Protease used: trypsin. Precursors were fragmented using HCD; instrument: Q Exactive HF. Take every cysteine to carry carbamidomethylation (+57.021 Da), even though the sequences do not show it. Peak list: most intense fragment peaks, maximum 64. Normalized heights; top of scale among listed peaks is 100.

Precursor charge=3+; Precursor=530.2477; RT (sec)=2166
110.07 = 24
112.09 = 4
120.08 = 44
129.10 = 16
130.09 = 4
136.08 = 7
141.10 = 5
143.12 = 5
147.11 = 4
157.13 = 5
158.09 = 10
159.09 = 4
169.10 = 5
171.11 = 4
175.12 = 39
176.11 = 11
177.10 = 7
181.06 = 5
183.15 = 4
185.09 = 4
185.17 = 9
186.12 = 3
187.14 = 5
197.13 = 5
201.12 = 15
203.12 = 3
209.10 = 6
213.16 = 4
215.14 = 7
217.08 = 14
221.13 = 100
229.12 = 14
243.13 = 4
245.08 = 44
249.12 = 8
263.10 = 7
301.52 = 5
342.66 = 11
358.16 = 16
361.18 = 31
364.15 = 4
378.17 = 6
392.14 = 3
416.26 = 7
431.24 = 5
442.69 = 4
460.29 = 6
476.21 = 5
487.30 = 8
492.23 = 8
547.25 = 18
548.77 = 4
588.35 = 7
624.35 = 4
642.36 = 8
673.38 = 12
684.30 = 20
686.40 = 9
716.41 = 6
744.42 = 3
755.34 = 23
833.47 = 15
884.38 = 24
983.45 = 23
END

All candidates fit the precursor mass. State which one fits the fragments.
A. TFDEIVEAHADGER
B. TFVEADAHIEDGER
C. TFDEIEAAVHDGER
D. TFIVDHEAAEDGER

TFDEIVEAHADGER, labeled A. Match counts for b and y ions: 15 for A, 4 for B, 8 for C and 4 for D.

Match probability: 0.99
Identified fragments: 110.07 -> imm H, 112.09 -> imm R-17, 120.08 -> imm F, 158.09 -> y(1)-17, 175.12 -> y(1), 185.17 -> int(IV-28), 201.12 -> int(VE-28), 209.10 -> int(AH), 213.16 -> int(IV), 215.14 -> int(EI-28), 217.08 -> int(DE-28), 221.13 -> a(2), 229.12 -> int(VE), 243.13 -> int(EI), 245.08 -> int(DE), 249.12 -> b(2), 263.10 -> int(FD), 342.66 -> y(6)^2, 358.16 -> int(DEI), 361.18 -> y(3), 364.15 -> b(3), 378.17 -> y(7)^2, 392.14 -> int(FDE), 442.69 -> y(8)^2, 476.21 -> y(4), 492.23 -> y(9)^2, 547.25 -> y(5), 548.77 -> y(10)^2, 684.30 -> y(6), 755.34 -> y(7), 884.38 -> y(8), 983.45 -> y(9)